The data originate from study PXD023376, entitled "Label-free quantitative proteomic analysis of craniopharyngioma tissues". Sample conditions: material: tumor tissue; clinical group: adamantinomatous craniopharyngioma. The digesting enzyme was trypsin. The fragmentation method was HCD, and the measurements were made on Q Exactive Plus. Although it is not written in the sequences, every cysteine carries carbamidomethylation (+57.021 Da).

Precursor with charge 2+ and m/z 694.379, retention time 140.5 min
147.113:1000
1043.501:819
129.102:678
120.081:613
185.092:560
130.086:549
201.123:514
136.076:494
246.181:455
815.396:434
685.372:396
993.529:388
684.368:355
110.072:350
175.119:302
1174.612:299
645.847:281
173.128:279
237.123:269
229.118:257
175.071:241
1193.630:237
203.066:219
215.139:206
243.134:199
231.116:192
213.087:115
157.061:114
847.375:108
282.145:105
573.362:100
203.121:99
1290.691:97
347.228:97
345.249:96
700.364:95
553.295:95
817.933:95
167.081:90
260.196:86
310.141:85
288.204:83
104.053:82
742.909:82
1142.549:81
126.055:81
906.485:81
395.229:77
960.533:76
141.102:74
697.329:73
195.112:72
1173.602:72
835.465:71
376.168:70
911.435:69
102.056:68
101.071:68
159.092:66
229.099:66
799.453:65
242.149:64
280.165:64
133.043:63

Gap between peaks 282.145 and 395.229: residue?
The gap amounts to 113.084; the matching residue is leucine or isoleucine (L/I) at residue mass 113.084.

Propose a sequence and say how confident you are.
{"PPSISAFDLDVVK": "99%"}

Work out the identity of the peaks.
{"147.113": "y(1)", "1043.501": "b(10)", "129.102": "y(1)-H2O", "120.081": "immonium F", "185.092": "internal PS", "130.086": "y(1)-NH3", "201.123": "internal SI", "246.181": "y(2)", "815.396": "b(8)", "685.372": "prec-H2O^2", "993.529": "y(9)", "645.847": "y(12)^2", "173.128": "internal SI-CO", "229.118": "internal DL", "1193.630": "y(11)", "282.145": "b(3)", "573.362": "y(5)", "1290.691": "y(12)", "345.249": "y(3)", "700.364": "b(7)", "553.295": "b(6)", "167.081": "internal PS-H2O", "906.485": "y(8)", "395.229": "b(4)", "195.112": "b(2)", "835.465": "y(7)"}

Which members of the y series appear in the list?
y1, y2, y3, y5, y7, y8, y9, y11 and y12.

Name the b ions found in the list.
b2, b3, b4, b6, b7, b8 and b10.